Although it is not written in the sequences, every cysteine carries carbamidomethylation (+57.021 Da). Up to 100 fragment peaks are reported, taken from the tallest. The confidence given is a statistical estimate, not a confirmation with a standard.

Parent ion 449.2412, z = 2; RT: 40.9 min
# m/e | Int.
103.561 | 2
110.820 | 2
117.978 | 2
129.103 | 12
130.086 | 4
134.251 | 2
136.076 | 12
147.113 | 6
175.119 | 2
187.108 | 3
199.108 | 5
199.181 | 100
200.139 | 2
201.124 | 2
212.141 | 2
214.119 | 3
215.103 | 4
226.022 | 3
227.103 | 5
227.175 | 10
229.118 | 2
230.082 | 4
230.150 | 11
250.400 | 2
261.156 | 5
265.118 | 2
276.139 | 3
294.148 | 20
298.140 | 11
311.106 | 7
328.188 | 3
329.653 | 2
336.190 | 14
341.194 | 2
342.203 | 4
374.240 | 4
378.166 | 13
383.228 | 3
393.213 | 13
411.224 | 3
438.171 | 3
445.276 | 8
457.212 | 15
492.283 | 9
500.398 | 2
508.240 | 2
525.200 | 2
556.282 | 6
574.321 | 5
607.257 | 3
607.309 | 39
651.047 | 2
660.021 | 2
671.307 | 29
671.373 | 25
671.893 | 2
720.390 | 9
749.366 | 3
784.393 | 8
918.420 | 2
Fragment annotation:
147.11  y1 +K
294.15  y2 +M(ox)
457.21  y3 +Y
556.28  y4 +V
671.31  y5 +D
784.39  y6 +I
227.18  b2 +LI
342.20  b3 +D
129.10  y1-H2O
130.09  y1-NH3
230.15  y2-CH4SO
276.14  y2-H2O
393.21  y3-CH4SO
492.28  y4-CH4SO
607.31  y5-CH4SO
720.39  y6-CH4SO
199.18  a2
187.11  int DV-CO
201.12  int ID-CO
215.10  int DV
229.12  int ID
311.11  int YM(ox)
328.19  int IDV
378.17  int DVY
525.20  int DVYM(ox)
136.08  imm(Y)
Plausible peptides:
- LIDVYM(ox)K | 0.99
PTMs: oxidation on M6 | Elemental formula: C41H68N8O12S | Mass error: +0.1 ppm | Matched intensity: 71% | Bonds covered: 6 of 6 | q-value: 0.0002 | Stretches of unproven order: none

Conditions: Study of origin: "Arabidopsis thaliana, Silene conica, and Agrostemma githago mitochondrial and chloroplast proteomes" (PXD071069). Sample conditions: organism: Arabidopsis thaliana; strain: Col-0; material: purified chloroplasts from rosette leaves; time: about 9 weeks after sowing; medium: potting mix, short day (10 h light); extract: PreOmics iST lysis, S-trap tryptic digest. Digestion of the proteins employed trypsin. Measured on Q Exactive HF (HCD).